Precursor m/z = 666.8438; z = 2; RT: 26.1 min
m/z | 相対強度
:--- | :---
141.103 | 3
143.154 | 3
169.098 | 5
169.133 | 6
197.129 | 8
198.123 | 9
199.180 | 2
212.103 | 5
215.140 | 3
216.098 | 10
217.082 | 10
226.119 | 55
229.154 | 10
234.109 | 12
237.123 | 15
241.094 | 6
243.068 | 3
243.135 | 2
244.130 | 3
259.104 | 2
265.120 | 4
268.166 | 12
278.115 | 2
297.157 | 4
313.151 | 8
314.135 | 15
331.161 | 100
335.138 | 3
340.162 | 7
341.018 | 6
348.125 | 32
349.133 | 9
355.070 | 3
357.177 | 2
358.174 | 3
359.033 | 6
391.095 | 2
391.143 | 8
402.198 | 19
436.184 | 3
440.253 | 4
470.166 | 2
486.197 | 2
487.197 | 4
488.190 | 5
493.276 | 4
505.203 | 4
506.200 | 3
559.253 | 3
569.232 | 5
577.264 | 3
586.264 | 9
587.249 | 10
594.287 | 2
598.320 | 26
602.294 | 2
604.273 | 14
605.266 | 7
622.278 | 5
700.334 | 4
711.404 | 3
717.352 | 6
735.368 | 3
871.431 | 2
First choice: TYNGSVIPVAPQS
Certainty: 99%
Other candidates: n/a
Modified residues: none; Theoretical neutral mass: 1331.6721 Da; Precursor mass error: +0.7 ppm; Share of listed intensity explained: 70%; Precursor neutral mass: 1331.673 Da; Residues the ladder does not order: T1-Y2, N3-G4, S5-V6, P8-V9, Q12-S13
Matched peaks: y2 (234.109), y3 (331.161), y4 (402.198), y6 (598.320), y7 (711.404), b2 (265.120), b4 (436.184), b6 (622.278), b7 (735.368), y2-H2O (216.098), y2-NH3 (217.082), y3-H2O (313.151), y3-NH3 (314.135), b5-H2O (505.203), b6-H2O (604.273), b7-H2O (717.352), a2 (237.123), a6 (594.287), int(AP-CO) (141.103), int(AP) (169.098), int(PV-CO) (169.133), int(PV) (197.129), int(PQ-CO) (198.123), int(PQ) (226.119), int(NGS-H2O) (241.094), int(GSV) (244.130), int(NGS) (259.104), int(PVA) (268.166), int(YN) (278.115), int(APQ) (297.157), int(YNG) (335.138), int(NGSV) (358.174), int(PVAPQ) (493.276)

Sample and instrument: Enzyme: trypsin. Spectra were acquired by HCD fragmentation; the instrument was Orbitrap Exploris 240.